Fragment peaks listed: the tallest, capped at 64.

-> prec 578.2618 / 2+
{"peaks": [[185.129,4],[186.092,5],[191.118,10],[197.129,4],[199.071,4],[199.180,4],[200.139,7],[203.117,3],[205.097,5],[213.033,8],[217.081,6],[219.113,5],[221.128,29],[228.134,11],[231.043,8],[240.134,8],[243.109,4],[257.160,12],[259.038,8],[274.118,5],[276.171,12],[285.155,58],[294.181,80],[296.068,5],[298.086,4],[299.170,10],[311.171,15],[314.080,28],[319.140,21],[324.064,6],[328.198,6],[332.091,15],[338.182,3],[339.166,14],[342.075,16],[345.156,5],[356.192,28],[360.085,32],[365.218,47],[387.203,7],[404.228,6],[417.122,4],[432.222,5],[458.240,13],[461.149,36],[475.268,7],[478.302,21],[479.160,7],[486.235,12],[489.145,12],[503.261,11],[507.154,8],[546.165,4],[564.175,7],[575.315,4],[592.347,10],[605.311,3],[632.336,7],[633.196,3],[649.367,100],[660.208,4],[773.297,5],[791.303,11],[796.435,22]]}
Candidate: C[+39.9949]DTFGNLAFK
Reliability: leaning
Ions assigned:
185.129  int LA
191.118  int AF-CO
199.071  int DT-H2O
200.139  int NL-CO
205.097  int FG
217.081  int DT
219.113  int AF
228.134  int NL
231.043  a2+
259.038  b2+
276.171  y2-H2O+
285.155  int GNL
294.181  y2+
299.170  int NLA
319.140  int FGN
332.091  a3+
342.075  b3-H2O+
356.192  int GNLA
360.085  b3+
365.218  y3+
432.222  int FGNL
478.302  y4+
479.160  a4+
489.145  b4-H2O+
507.154  b4+
546.165  b5-H2O+
564.175  b5+
575.315  y5-NH3+
592.347  y5+
632.336  y6-NH3+
649.367  y6+
660.208  b6-H2O+
773.297  b7-H2O+
791.303  b7+
796.435  y7+

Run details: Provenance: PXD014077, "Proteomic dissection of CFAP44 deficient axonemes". Sample origin: Leishmania mexicana MHOM/GT/2001/U1103. Experimental condition: strain: MHOM/GT/2001/U1103 Cas9 T7; material: flagellar skeletons (axonemes) of promastigotes; genotype: parental (Cas9 T7); extract: detergent- and salt-insoluble flagellar skeleton fraction. Peptides were produced with trypsin as the protease. Acquired on Q Exactive with HCD.